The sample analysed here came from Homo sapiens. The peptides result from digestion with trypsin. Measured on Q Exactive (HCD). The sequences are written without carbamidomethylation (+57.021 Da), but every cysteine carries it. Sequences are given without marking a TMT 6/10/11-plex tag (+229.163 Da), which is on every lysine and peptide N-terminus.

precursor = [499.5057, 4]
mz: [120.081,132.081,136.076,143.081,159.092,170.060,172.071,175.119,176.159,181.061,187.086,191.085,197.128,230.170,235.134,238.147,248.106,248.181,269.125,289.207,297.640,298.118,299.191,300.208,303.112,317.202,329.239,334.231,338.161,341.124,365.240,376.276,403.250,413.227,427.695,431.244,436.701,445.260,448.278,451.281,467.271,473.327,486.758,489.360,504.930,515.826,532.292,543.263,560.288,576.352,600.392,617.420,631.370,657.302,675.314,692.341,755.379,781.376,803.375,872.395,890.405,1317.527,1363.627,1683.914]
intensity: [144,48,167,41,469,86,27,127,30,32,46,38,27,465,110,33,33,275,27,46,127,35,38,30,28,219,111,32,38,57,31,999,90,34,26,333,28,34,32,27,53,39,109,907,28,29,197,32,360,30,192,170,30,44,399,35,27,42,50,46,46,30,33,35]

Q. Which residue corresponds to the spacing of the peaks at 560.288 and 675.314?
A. The separation is 115.026, consistent with aspartate (D) at residue mass 115.027.

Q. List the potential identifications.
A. SNEDQSMGNWQIK
Chance of being right: 0.99

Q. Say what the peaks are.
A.
y1	376.276
y2	489.360
y3	617.420
b1	317.202
b2	431.244
b3	560.288
b4	675.314
b5	803.375
b6	890.405
y3-NH3	600.392
b3-NH3	543.263
b4-H2O	657.302
b6-H2O	872.395
a1	289.207
a2	403.250
a3	532.292
int GN	172.071
int MGN	303.112
immonium W	159.092
intact tag	230.170

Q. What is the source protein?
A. Prelamin-A/C (LMNA, P02545), residues 458 to 470.

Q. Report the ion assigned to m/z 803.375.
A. That's b5 at m/z 803.375, in other words the first 5 residues (SNEDQ), charge 1+.

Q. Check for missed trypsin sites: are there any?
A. There are none.

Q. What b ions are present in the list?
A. b1, b2, b3, b4, b5 and b6.